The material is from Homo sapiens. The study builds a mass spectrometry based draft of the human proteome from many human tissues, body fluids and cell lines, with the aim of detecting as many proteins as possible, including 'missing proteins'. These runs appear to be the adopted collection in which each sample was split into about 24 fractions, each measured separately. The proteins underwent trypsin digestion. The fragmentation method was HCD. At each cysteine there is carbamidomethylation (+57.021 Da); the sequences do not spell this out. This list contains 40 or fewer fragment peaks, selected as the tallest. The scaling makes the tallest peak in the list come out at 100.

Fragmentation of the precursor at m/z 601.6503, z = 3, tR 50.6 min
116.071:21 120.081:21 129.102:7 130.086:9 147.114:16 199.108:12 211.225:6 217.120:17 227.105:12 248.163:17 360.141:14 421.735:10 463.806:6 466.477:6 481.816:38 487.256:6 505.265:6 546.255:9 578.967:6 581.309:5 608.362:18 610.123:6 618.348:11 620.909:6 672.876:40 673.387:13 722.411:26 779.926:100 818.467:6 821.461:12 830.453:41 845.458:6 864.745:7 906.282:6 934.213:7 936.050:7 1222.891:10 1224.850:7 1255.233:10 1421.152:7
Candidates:
1. [Acetyl]-TTDVEGRLSALLQETK (high, 90%)
Calculated monoisotopic mass: 1801.9422 Da | Matched intensity: 61% | Bond coverage: 9 of 15 | Protein match: General vesicular transport factor p115 (USO1, O60763) | Position in protein: 843-858 | Protein's organism: Homo sapiens | Residues whose order the peaks leave open: G6-L11, Q13-E14
Fragment matches: 147.114 -> y1, 248.163 -> y2, 505.265 -> y4, 618.348 -> y5, 608.362 -> y11++, 672.876 -> y12++, 722.411 -> y13++, 779.926 -> y14++, 830.453 -> y15++, 360.141 -> b3, 129.102 -> y1-H2O, 130.086 -> y1-NH3, 487.256 -> y4-H2O, 227.105 -> b2-H2O, 116.071 -> a1, 217.120 -> a2